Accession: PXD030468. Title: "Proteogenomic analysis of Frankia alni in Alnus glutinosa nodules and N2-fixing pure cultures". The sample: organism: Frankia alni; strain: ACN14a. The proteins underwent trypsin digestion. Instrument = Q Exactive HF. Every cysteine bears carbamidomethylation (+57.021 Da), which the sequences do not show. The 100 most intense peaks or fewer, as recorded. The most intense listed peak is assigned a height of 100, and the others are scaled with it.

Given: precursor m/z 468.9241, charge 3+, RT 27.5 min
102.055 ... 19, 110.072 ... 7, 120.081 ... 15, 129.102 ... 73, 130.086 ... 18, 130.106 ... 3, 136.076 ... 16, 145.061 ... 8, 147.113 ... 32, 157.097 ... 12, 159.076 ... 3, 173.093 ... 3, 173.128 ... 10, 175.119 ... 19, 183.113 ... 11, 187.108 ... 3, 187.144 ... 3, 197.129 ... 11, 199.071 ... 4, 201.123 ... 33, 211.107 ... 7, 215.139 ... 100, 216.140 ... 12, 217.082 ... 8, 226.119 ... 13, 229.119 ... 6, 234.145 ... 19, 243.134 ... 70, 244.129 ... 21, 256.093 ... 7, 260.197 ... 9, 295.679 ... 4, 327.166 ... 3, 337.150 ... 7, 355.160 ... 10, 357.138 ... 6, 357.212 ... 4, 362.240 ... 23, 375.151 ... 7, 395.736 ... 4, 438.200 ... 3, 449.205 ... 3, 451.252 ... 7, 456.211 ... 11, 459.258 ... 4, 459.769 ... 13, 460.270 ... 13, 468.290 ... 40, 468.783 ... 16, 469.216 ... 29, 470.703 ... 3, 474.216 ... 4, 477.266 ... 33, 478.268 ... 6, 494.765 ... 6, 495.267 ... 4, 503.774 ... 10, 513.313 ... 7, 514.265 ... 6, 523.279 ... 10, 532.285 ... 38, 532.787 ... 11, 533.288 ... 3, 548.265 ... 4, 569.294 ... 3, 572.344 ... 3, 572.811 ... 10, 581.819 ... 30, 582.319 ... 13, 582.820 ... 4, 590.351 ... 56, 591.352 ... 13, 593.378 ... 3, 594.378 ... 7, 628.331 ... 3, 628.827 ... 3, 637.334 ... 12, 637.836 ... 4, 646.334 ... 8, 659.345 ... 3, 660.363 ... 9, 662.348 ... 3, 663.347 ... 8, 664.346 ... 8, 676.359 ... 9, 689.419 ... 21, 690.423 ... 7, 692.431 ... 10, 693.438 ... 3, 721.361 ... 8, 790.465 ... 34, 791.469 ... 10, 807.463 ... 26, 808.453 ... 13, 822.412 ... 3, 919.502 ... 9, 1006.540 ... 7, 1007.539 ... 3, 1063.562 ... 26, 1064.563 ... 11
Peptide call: LEVGSETVIDKSK [99%]
Modified residues: none
Elemental formula: C60H105N15O23
Monoisotopic mass: 1403.7508 Da
Error: -0.2 ppm
Bonds covered: 12 of 12
Neutral mass: 1403.750 Da
Fragment matches: 102.055 imm(E); 129.102 y1-H2O; 130.086 y1-NH3; 130.106 y1-H2O iso1; 145.061 internal GS; 147.113 y1; 157.097 internal VG; 173.128 internal TV-CO; 183.113 internal TV-H2O; 199.071 internal SE-H2O; 201.123 internal TV; 211.107 internal EV-H2O; 215.139 a2; 216.140 a2 iso1; 217.082 internal SE; 229.119 internal EV; 234.145 y2; 243.134 b2; 244.129 internal DK; 295.679 y5^2; 357.212 internal IDK; 362.240 y3; 375.151 internal GSET; 395.736 y7^2; 451.252 y8-H2O^2; 459.258 y4-H2O; 477.266 y4; 478.268 y4 iso1; 494.765 y9-H2O^2; 495.267 y9-H2O^2 iso1; 503.774 y9^2; 523.279 y10-H2O^2; 532.285 y10^2; 532.787 y10^2 iso1; 533.288 y10^2 iso2; 572.344 y5-H2O; 572.811 y11-H2O^2; 581.819 y11^2; 582.319 y11^2 iso1; 582.820 y11^2 iso2; 590.351 y5; 591.352 y5 iso1; 637.334 y12-H2O^2; 637.836 y12-H2O^2 iso1; 646.334 y12^2; 689.419 y6; 690.423 y6 iso1; 790.465 y7; 791.469 y7 iso1; 919.502 y8; 1006.540 y9; 1007.539 y9 iso1; 1063.562 y10; 1064.563 y10 iso1